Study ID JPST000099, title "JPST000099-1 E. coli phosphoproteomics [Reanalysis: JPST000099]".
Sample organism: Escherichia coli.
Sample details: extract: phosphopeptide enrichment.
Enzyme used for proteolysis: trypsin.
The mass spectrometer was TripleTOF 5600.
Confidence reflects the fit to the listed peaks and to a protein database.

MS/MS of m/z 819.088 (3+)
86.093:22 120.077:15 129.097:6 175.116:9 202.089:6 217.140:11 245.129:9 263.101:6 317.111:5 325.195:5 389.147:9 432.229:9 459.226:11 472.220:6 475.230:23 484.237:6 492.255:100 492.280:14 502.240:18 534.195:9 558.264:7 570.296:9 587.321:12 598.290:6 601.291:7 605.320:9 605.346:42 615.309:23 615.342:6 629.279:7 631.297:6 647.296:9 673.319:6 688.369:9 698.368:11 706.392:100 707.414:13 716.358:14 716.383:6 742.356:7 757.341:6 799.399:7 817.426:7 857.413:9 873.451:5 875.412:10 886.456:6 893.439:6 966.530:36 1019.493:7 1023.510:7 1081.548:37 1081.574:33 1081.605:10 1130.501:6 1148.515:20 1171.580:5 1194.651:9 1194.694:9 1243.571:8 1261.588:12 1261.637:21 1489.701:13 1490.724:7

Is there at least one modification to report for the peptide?
No, none to report.

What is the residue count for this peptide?
It has 21 residues.

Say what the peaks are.
  175.12 y1 +R
  492.26 y4 +PGY
  605.35 y5 +L
  706.39 y6 +T
  966.53 y8 +FL
  1081.57 y9 +D
  1194.65 y10 +I
  1171.58 y20^2
  245.13 b2 +LM
  502.24 b4 +EQ
  615.31 b5 +I
  716.36 b6 +T
  817.43 b7 +T
  1148.52 b10 +SDE
  1261.59 b11 +L
  1489.70 b13 +ID
  475.23 y4-17
  688.37 y6-18
  598.29 b5-17
  698.37 b6-18
  799.40 b7-18
  1130.50 b10-18
  1243.57 b11-18
  217.14 a2
  587.32 a5
  263.10 internal DF
  389.15 internal MEQ

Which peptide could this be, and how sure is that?
LMEQITTSDELIDFLTLPGYR
Assignment confidence: 0.99

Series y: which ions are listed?
y1, y4, y5, y6, y8, y9, y10 and y20.

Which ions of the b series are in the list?
b2, b4, b5, b6, b7, b10, b11 and b13.